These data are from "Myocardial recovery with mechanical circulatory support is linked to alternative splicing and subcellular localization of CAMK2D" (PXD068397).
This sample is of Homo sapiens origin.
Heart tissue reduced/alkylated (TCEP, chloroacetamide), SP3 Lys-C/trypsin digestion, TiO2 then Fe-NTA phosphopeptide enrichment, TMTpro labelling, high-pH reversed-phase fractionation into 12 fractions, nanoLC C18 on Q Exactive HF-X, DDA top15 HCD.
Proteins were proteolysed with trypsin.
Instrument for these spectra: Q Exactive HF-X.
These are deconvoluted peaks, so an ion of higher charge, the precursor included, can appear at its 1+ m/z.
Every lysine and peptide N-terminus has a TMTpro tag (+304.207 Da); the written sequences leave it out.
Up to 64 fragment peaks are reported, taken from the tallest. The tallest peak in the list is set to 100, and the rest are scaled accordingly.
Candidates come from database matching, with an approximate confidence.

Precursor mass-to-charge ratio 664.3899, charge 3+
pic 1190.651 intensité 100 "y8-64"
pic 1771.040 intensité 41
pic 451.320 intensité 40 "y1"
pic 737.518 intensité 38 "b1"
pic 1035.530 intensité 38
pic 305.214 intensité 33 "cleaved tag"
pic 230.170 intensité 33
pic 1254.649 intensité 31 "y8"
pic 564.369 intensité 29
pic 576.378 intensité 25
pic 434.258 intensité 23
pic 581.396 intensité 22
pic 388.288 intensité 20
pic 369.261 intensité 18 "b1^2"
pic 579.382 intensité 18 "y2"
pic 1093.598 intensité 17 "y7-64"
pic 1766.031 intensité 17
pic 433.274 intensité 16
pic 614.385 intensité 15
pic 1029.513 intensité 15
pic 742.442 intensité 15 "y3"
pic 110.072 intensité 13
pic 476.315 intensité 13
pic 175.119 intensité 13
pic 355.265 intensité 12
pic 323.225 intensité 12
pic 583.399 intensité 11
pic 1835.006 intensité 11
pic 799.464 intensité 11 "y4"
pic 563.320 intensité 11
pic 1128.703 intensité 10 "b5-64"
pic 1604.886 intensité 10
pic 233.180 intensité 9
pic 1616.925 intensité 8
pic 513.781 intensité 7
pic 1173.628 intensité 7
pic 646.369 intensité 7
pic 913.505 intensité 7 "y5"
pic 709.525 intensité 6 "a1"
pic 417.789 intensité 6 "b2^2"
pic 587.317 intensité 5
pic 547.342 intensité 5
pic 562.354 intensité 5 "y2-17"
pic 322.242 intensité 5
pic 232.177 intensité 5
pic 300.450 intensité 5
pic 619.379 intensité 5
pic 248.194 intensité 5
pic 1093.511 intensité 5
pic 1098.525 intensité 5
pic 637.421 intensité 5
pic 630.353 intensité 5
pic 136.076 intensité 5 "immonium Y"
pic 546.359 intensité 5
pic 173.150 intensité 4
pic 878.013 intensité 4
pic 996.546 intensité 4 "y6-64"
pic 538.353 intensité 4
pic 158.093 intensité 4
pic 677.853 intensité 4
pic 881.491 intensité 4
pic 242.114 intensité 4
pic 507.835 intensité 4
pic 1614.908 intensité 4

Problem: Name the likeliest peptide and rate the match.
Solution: KPPM(ox)NGYQK
Confidence: almost certain

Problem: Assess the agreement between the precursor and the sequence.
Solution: Calculation gives m/z 664.3903, hence an error of -0.6 ppm.

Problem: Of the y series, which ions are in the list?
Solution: y1, y2, y3, y4, y5 and y8.